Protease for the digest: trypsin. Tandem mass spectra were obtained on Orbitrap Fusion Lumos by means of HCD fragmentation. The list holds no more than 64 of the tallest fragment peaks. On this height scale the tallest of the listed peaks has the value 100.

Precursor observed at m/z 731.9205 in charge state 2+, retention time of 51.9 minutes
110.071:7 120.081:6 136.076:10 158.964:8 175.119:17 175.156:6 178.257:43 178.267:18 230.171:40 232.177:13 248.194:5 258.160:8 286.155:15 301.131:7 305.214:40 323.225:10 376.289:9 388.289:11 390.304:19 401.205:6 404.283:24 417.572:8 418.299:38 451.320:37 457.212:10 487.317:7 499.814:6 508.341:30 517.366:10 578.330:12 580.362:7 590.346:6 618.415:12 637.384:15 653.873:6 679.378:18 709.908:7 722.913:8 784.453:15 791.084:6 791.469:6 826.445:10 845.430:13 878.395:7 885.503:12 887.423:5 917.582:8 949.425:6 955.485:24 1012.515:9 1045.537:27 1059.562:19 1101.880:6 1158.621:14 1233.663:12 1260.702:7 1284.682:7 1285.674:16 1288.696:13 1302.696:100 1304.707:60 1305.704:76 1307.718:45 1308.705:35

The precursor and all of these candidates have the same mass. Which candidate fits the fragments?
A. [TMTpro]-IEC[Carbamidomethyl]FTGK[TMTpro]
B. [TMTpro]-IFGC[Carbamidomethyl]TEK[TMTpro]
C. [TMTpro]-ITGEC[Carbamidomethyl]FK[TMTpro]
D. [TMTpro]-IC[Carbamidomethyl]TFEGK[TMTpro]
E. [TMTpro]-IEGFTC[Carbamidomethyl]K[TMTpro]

Pick D, [TMTpro]-IC[Carbamidomethyl]TFEGK[TMTpro].

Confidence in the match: 90%
Ions assigned:
imm(F) 120.081
cleaved tag 305.214
a1 390.304
b1 418.299
y1 451.320
y2 508.341
b2 578.330
y3 637.384
b3 679.378
prec-H2O++ 722.913
y4 784.453
b4 826.445
y5 885.503
b5 955.485
b6 1012.515
y6 1045.537